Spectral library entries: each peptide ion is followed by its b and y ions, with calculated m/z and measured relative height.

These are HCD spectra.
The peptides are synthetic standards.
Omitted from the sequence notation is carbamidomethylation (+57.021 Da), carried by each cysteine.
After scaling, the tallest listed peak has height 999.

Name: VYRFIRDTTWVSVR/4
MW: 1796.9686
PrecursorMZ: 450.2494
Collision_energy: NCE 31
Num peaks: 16
175.119 230 y1
181.113 20 y3^2
230.648 30 y4^2
274.187 60 y2
361.219 999 y3
418.250 20 b6^2
460.288 370 y4
475.764 90 b7^2
526.288 60 b8^2
566.974 50 y13^3
576.812 400 b9^2
616.841 10 y10^2
646.367 50 y5
669.851 410 b10^2
679.393 10 b5
719.385 10 b11^2

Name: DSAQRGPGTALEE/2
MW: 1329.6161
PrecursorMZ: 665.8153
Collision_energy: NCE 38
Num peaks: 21
148.060 755 y1
203.066 244 b2
274.103 44 b3
277.103 222 y2
385.183 44 b8^2
390.187 67 y3
402.162 67 b4
435.707 178 b9^2
471.225 111 b10^2
558.263 422 b5
615.284 244 b6
712.337 22 b7
716.346 22 y7
769.359 155 b8
870.406 311 b9
929.469 111 y9
941.444 999 b10
1054.528 266 b11
1057.527 44 y10
1128.564 44 y11
1183.570 44 b12

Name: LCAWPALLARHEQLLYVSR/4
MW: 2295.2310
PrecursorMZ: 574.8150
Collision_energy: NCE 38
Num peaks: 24
175.119 190 y1
262.151 80 y2
274.122 200 b2
345.159 170 b3
361.219 110 y3
524.283 330 y4
531.238 40 b4
572.809 30 y9^2
589.341 80 y15^3
637.367 210 y5
650.860 50 y10^2
651.367 30 y16^3
686.378 180 y11^2
699.328 20 b6
742.920 280 y12^2
750.451 100 y6
799.462 360 y13^2
834.981 340 y14^2
878.509 90 y7
883.507 999 y15^2
968.517 10 b16^2
976.547 70 y16^2
1007.552 40 y8
1144.611 90 y9

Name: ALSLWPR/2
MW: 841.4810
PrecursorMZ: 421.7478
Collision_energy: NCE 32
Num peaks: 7
175.119 80 y1
185.128 180 b2
272.172 180 y2
458.251 290 y3
571.335 160 y4
658.367 999 y5
771.451 30 y6

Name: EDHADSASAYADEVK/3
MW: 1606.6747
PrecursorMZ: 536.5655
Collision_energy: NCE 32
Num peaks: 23
147.113 230 y1
245.077 100 b2
246.181 300 y2
281.148 20 y5^2
362.679 160 y6^2
363.638 20 b7^2
375.224 110 y3
382.136 140 b3
398.198 10 y7^2
407.154 50 b8^2
453.173 110 b4
477.232 100 y9^2
490.251 400 y4
561.288 999 y5
568.200 140 b5
578.262 30 y11^2
655.232 250 b6
724.351 859 y6
726.269 220 b7
813.301 180 b8
882.420 180 y8
884.338 120 b9
1047.401 20 b10

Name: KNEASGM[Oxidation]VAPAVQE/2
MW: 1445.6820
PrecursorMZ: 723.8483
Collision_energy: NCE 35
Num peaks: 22
148.060 214 y1
243.145 48 b2
276.119 999 y2
367.661 357 b7^2
372.188 95 b3
375.187 262 y3
417.195 262 b8^2
443.225 166 b4
446.225 24 y4
452.713 333 b9^2
501.240 238 b10^2
530.257 95 b5
536.758 48 b11^2
543.277 856 y5
587.278 143 b6
614.314 119 y6
734.314 500 b7
833.382 500 b8
904.419 904 b9
1001.472 48 b10
1072.509 404 b11
1171.578 214 b12

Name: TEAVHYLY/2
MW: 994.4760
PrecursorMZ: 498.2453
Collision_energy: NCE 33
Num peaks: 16
182.081 999 y1
231.098 969 b2
269.635 110 b5^2
295.165 180 y2
302.135 270 b3
351.166 120 b6^2
383.200 10 y6^2
401.203 100 b4
458.229 40 y3
538.262 669 b5
595.287 370 y4
694.356 70 y5
701.325 420 b6
765.393 310 y6
814.409 110 b7
894.436 90 y7

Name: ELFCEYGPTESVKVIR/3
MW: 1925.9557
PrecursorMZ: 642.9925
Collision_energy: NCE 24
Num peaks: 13
175.119 46 y1
243.134 256 b2
390.202 46 b3
514.809 186 y9^2
543.319 790 y10^2
624.851 999 y11^2
689.372 720 y12^2
701.467 23 y6
769.388 999 y13^2
770.853 116 b13^2
842.922 720 y14^2
1028.610 46 y9
1085.631 46 y10

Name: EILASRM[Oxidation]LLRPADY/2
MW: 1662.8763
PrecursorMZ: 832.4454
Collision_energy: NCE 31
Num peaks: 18
182.081 25 y1
243.134 190 b2
297.108 51 y2
356.218 76 b3
427.255 13 b4
465.198 266 y4
600.350 202 b10^2
621.299 76 y5
670.388 76 b6
684.395 51 b12^2
734.383 76 y6
741.909 999 b13^2
767.924 139 y13^2
817.424 25 b7
847.467 51 y7
930.508 76 b8
994.503 25 y8
1043.592 38 b9

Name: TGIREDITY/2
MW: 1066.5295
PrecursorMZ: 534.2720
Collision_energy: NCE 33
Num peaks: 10
159.076 20 b2
182.081 569 y1
283.129 280 y2
336.669 90 b6^2
443.735 60 b8^2
557.304 20 b5
672.331 999 b6
785.415 559 b7
886.463 320 b8
966.489 30 y8

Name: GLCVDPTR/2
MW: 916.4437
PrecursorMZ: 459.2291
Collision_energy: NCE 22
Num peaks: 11
171.113 160 b2
175.119 10 y1
331.143 300 b3
373.219 310 y3
374.176 999 y6^2
430.212 40 b4
430.718 40 y7^2
488.246 380 y4
545.239 30 b5
587.315 460 y5
747.345 500 y6

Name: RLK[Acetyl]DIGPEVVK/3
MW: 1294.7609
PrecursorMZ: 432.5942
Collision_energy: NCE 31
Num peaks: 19
147.113 70 y1
220.653 100 b3^2
246.181 80 y2
270.192 60 b2
278.166 110 b4^2
286.176 120 y5^2
314.687 30 y6^2
345.250 70 y3
363.219 10 b6^2
440.298 170 b3
474.292 70 y4
555.325 999 b4
571.345 210 y5
628.366 360 y6
668.409 50 b5
725.430 90 b6
741.451 20 y7
856.477 10 y8
951.526 20 b8

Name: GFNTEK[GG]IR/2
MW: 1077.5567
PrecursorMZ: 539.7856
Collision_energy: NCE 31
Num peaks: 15
175.119 270 y1
205.097 350 b2
288.203 250 y2
319.140 110 b3
380.719 110 y5^2
420.188 30 b4
437.741 100 y6^2
511.275 40 y7^2
530.341 539 y3
549.230 10 b5
659.383 769 y4
760.431 919 y5
791.368 20 b6
874.474 999 y6
904.452 10 b7